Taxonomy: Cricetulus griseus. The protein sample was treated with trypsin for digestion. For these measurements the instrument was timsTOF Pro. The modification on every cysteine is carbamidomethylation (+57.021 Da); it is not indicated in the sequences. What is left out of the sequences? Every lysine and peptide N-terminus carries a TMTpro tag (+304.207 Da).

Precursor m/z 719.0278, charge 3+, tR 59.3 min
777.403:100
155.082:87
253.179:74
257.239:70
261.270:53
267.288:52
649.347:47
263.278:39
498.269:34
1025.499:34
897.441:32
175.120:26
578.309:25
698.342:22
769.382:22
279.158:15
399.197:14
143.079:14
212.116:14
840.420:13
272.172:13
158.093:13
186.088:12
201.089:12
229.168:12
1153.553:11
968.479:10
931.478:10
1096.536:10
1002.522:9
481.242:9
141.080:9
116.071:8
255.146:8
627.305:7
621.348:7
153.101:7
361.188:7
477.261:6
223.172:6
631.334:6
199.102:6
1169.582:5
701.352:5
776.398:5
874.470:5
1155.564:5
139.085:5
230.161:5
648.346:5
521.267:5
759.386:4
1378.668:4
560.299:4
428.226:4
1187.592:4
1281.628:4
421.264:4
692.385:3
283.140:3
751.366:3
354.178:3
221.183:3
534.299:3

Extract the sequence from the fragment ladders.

A precursor at m/z 719.0278 with charge 3+ means a neutral mass of 2154.062 Da.

We read the y series from the C-terminus, starting from water plus a proton (19.018):
y1 175.120: +156.102 = R
y2 272.172: +97.052 = P
y4 498.269: +226.097 = a gap that may be E + P (this step gives no order)
y5 627.305: +129.036 = E
y6 698.342: +71.037 = A
y7 769.382: +71.040 = A
y8 840.420: +71.038 = A
y9 897.441: +57.021 = G
y10 968.479: +71.038 = A
y11 1025.499: +57.020 = G
y12 1096.536: +71.037 = A
y13 1153.553: +57.017 = G
y? 1281.628: +128.075 = a gap that may be Q, or A + G (this step gives no order)
y? 1378.668: +97.040 = P
From the final y ion to the whole peptide (MH+): 776.40 = an unread stretch

Stepping through the b ions from the N-terminus, beginning from a proton (1.007):
b2 477.261: +476.254 = a gap that may be D + G, after taking off the terminal +304.21 (this step gives no order)
b3 578.309: +101.048 = T
b4 649.347: +71.038 = A
b? 777.403: +128.056 = a gap that may be Q, or A + G (this step gives no order)
b? 931.478: +154.075 = a gap that may be G + P (this step gives no order)
b? 1002.522: +71.044 = A
b? 1187.592: +185.070 = a gap that may be A + N, or G + Q (this step gives no order)

Across the two ladders, b 931.478 to the complement of y 1281.628: 57.03 = G

These steps get as far as [gap 476.254]TA[gap 128.056]PGAGAGAGAAAE[gap 226.097]PR, leaving the gaps open.

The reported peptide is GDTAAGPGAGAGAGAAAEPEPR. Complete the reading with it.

476.254 Da is [TMTpro]-GD, whose residues add up to 476.256.
128.056 Da is AG, whose residues add up to 128.059.
226.097 Da is PE, whose residues add up to 226.095.
Total: 2154.063 Da calculated, 2154.062 Da from the precursor.

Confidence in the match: 99%
Annotation: y1 175.120, y2 272.172, y4 498.269, y5 627.305, y6 698.342, y7 769.382, y8 840.420, y9 897.441, y10 968.479, y11 1025.499, y12 1096.536, y13 1153.553, y15 1281.628, y16 1378.668, b2 477.261, b3 578.309, b4 649.347, b6 777.403, b8 931.478, b9 1002.522, b12 1187.592, y1-NH3 158.093, y2-NH3 255.146, y4-NH3 481.242, y7-H2O 751.366, b3-H2O 560.299, b4-H2O 631.334, b6-H2O 759.386, b12-H2O 1169.582, a4 621.348, internal GP 155.082, internal GAG 186.088, internal AGPG 283.140, internal PGAGA 354.178